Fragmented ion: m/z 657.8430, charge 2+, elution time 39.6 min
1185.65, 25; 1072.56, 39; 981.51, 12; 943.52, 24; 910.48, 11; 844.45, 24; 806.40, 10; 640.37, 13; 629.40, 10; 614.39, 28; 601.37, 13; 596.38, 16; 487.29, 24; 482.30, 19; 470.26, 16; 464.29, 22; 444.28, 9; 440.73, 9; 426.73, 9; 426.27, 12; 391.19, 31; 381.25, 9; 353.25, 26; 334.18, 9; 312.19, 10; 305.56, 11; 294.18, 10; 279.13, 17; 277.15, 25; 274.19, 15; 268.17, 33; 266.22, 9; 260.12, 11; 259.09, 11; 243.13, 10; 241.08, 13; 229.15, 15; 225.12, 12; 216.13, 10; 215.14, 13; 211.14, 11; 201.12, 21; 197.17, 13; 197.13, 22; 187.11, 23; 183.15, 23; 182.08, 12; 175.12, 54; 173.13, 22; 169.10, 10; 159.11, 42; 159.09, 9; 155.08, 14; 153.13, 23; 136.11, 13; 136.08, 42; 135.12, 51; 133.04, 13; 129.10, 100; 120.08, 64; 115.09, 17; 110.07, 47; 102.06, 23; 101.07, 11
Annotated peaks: 101.07 [imm Q] | 102.06 [imm E] | 120.08 [imm F] | 133.04 [imm C(cam)] | 135.12 [y1-H2O] | 136.11 [y1-NH3] | 153.13 [y1] | 159.11 [a2] | 169.10 [b2-H2O] | 187.11 [b2] | 266.22 [y2] | 334.18 [b3] | 910.48 [y7] | 981.51 [y8]
Likeliest peptide: SVFAC[Carbamidomethyl]QEQVLK[Label:13C(6)] - 0.70

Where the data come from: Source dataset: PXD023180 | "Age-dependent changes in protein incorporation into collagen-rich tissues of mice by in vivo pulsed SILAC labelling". The sample comes from Mus musculus. Recorded for this sample: treatment: pulsed SILAC heavy lysine diet. The digesting enzyme was trypsin. Fragmentation type: HCD.